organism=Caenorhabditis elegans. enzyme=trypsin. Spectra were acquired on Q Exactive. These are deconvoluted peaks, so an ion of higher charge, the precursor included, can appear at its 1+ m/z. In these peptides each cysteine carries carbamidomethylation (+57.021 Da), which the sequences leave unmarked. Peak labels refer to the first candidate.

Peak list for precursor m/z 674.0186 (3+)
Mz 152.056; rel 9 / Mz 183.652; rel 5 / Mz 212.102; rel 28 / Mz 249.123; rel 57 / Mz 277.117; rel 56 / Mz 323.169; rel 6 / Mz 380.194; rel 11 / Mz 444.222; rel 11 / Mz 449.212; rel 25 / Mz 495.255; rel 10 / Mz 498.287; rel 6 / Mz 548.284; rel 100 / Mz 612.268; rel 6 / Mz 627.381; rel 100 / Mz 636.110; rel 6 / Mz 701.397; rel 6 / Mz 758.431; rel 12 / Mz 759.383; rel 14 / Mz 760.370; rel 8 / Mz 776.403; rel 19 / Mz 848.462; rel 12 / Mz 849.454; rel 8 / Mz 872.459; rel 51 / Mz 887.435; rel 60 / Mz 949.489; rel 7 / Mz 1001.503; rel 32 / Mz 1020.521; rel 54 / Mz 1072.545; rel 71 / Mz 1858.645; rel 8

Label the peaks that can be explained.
{"y4": 495.255, "y8": 949.489, "y9 +A": 1020.521, "b3 +RYE": 449.212, "b4 +V": 548.284, "b5^2 +P": 323.169, "b6 +N": 759.383, "b6^2": 380.194, "b7 +Q": 887.435, "b7^2": 444.222}

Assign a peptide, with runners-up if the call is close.
RYEVPNQIAGIHFSFNK (99%)